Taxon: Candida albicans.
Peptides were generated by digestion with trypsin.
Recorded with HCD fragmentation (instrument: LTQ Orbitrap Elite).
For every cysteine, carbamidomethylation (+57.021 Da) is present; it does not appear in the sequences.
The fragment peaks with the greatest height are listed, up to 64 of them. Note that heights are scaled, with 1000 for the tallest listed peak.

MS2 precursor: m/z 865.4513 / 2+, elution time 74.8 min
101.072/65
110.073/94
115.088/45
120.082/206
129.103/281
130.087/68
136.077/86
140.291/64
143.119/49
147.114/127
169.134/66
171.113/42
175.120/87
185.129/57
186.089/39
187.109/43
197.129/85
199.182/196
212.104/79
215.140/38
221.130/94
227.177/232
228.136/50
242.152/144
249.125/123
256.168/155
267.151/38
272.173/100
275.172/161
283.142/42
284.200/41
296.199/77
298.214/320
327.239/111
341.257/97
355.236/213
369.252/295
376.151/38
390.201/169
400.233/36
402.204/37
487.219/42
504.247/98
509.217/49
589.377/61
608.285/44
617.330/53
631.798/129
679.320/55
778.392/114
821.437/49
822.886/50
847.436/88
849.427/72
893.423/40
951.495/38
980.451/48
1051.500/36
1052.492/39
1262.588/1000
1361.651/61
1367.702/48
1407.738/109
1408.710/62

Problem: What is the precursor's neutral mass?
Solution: (m/z − 1.00728) × 2 = 1728.888 Da.

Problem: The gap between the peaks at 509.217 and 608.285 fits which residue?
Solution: Spacing 99.068 -> valine (V), residue mass 99.068.

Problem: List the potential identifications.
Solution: IIAAVPNASDVAVCSSR
Estimated probability: 99%

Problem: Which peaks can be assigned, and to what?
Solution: 1262.588 -> y12, 298.214 -> b3, 369.252 -> b4, 227.177 -> b2, 355.236 -> internal IAAV, 199.182 -> a2, 256.168 -> internal IAA, 242.152 -> internal AAV, 631.798 -> y12 2+, 778.392 -> y7, 341.257 -> a4, 175.120 -> y1, 1361.651 -> y13, 679.320 -> y6, 509.217 -> y4, 980.451 -> y9, 608.285 -> y5, 283.142 -> internal PNA, 893.423 -> y8

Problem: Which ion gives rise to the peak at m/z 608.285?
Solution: At m/z 608.285 the ion is y5, which denotes the last 5 residues (VCSSR), charge 1+.

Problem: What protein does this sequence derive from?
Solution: Small ribosomal subunit protein uS2 (RPS0, O42817), residues 63 to 79.